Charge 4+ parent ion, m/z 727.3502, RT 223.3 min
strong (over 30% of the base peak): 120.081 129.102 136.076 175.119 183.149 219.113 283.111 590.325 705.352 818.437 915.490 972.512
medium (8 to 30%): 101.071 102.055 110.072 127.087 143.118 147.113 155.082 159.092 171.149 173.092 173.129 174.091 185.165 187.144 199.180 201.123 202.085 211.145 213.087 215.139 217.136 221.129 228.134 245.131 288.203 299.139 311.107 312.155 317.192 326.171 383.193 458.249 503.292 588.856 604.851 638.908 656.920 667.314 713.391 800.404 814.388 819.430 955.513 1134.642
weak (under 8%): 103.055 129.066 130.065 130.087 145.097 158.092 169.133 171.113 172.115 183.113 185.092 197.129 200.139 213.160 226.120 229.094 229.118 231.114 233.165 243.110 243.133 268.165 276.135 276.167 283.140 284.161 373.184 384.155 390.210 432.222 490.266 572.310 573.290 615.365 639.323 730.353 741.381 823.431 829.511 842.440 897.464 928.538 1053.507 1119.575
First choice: M(+15.99)YPDVFAHFKDFTATFGPLDSLNTR
Confidence: 90%
Monoisotopic mass: 2905.3745 Da | Precursor mass error: -1.0 ppm | Matched intensity: 62% | Cleavages seen: 11 of 24 | Residues the ladder does not order: M1-Y2, P3-T15
Matched peaks:
175.12 y1
276.17 y2
390.21 y3
503.29 y4
590.33 y5
705.35 y6
818.44 y7
915.49 y8
458.25 y8²⁺
972.51 y9
1119.58 y10
311.11 b2
158.09 y1-NH3
373.18 y3-NH3
572.31 y5-H2O
283.11 a2
127.09 GP-CO internal
145.10 TA-CO internal
155.08 GP internal
173.09 TA internal
173.13 SL-CO internal
183.11 SL-H2O internal
183.15 PL-CO internal
185.09 PD-CO internal
200.14 LN-CO internal
201.12 SL internal
211.15 PL internal
213.09 PD internal
219.11 FA internal
228.13 LN internal
229.12 LD internal
268.17 GPL internal
312.16 PDV internal
326.17 PLD internal
383.19 GPLD internal
110.07 imm(H)
120.08 imm(F)
136.08 imm(Y)

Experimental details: The sample was sourced from Homo sapiens. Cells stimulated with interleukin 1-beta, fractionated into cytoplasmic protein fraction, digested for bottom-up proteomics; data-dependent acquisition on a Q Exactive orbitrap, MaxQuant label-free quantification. Sample conditions: material: primary fibroblasts; treatment: interleukin 1-beta; extract: cytoplasmic fraction; method: Q Exactive, data-dependent, label-free. Fragmentation | HCD.